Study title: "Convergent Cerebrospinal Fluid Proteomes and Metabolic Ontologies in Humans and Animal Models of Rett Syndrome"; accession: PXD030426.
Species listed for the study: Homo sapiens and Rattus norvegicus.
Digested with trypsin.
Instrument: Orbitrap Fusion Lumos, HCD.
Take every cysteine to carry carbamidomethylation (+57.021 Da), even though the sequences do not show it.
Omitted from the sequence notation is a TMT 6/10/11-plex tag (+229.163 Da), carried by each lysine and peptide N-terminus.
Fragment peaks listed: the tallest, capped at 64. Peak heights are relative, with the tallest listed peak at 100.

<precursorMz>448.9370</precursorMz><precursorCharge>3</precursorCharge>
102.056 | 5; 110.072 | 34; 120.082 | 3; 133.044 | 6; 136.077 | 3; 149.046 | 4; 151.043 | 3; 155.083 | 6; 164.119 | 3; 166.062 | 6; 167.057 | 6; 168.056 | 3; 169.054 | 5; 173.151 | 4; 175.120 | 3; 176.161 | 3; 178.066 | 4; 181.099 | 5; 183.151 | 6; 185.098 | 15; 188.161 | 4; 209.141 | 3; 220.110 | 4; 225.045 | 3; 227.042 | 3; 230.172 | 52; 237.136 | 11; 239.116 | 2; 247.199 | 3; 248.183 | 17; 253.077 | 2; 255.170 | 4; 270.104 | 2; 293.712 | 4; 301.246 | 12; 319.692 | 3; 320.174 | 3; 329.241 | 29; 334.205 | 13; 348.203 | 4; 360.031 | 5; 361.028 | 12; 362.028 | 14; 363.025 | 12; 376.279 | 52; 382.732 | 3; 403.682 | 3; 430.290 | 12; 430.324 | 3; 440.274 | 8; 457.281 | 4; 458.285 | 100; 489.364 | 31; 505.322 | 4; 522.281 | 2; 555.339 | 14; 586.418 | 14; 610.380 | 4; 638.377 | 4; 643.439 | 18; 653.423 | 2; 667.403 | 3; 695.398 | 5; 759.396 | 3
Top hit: VEPM(+15.99)GPLK
ID confidence: 99%
Formula: C55[13C]8H107N11[15N]2O16S; Mass error: +0.2 ppm; Share of listed intensity explained: 58%; Bonds covered: 7 of 7; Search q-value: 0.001; Observed mass: 1343.789 Da
Peak labels:
- b2+, 458.285
- y1+, 376.279
- cleaved tag, 230.172
- y2+, 489.364
- b1+, 329.241
- y4+, 643.439
- y3+, 586.418
- b3+, 555.339
- a2+, 430.290
- a1+, 301.246
- b2-H2O+, 440.274
- internal-GP, 155.083
- b5-CH4SO+, 695.398
- imm. E, 102.056
- y3++, 293.712
- b4-CH4SO+, 638.377
- b5+, 759.396